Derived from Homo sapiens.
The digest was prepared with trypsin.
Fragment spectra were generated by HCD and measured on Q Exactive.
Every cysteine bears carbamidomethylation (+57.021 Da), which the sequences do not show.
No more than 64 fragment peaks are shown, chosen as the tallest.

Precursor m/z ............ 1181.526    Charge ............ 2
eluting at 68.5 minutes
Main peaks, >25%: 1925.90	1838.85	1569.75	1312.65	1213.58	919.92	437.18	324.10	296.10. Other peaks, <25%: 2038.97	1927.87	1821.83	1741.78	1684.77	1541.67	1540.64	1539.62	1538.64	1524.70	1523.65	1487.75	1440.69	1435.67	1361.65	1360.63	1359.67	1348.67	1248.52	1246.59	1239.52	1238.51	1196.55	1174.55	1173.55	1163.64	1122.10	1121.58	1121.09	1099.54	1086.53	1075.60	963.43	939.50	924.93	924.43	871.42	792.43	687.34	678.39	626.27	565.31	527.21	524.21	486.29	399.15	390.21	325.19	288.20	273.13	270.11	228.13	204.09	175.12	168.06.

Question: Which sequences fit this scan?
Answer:
1. CYLSPGDEQVNCFNINYLR (prob. 99%)

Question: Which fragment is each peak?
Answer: 175.12 [y1], 228.13 [int QV], 270.11 [int PGD], 288.20 [y2], 296.10 [a2], 324.10 [b2], 399.15 [int PGDE], 437.18 [b3], 524.21 [b4], 527.21 [int PGDEQ], 565.31 [y4], 626.27 [int PGDEQV], 678.39 [y5], 792.43 [y6], 919.92 [y15++], 939.50 [y7], 963.43 [y16++], 1099.54 [y8], 1196.55 [y9-NH3], 1213.58 [y9], 1312.65 [y10], 1440.69 [y11], 1569.75 [y12], 1684.77 [y13], 1741.78 [y14], 1821.83 [y15-NH3], 1838.85 [y15], 1925.90 [y16], 2038.97 [y17]

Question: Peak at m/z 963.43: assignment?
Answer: What appears at m/z 963.43 is y16++, namely the last 16 residues (SPGDEQVNCFNINYLR), charge 2+.

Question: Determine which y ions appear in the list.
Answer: y1, y2, y4, y5, y6, y7, y8, y9, y10, y11, y12, y13, y14, y15, y16 and y17.